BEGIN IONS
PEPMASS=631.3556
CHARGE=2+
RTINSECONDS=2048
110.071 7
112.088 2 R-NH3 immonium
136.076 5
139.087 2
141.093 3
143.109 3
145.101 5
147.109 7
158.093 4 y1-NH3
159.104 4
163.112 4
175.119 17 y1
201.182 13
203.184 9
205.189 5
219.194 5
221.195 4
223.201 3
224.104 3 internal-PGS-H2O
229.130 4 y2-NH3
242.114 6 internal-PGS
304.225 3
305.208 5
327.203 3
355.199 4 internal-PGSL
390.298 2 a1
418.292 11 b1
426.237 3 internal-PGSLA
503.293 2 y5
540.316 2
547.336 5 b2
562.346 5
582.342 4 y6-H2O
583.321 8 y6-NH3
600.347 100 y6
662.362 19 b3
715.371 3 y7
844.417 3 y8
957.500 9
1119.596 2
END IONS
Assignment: (+304.21)-LEDPGSLAR 99%
Chemical formula: C47[13C]7H92N15[15N]O18 | Intensity explained: 65% | Bonds covered: 5 of 8 | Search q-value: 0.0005 | Observed mass: 1260.697 Da

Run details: Sample: Capra hircus. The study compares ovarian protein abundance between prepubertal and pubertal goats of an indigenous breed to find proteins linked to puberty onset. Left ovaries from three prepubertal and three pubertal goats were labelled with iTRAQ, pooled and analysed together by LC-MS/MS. Experimental condition: strain: Anhui white goat; material: ovary; itraq mix: prepubertal and pubertal ovaries. Protease: trypsin. Spectra from Q Exactive HF.